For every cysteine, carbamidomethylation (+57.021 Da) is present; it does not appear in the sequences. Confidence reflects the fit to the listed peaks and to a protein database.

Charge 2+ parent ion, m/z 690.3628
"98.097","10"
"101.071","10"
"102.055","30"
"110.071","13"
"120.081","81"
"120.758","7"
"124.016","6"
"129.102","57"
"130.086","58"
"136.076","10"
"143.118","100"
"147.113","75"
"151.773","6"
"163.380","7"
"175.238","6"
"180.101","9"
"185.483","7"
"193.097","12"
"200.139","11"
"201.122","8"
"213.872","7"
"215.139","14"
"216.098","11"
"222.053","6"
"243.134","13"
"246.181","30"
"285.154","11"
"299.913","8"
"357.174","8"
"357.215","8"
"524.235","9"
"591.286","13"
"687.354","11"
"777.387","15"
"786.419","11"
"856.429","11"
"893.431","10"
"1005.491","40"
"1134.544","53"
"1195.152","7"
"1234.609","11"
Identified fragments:
y1 +K	147.11
y2 +V	246.18
b5	591.29
b7 +SV	777.39
b9 +LD	1005.49
b10 +E	1134.54
y1-18	129.10
y1-17	130.09
y3-18	357.22
imm(E)	102.06
imm(F)	120.08
Possible peptides:
1. TRAFDSVLDEVK (probable)
Mods: none
Monoisotopic mass: 1378.7092 Da
Precursor error: +1.3 ppm
Backbone bonds with an ion: 5 of 11
Observed mass: 1378.711 Da

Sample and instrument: Sample details: organism: Helicobacter pylori. The proteins had been digested by trypsin.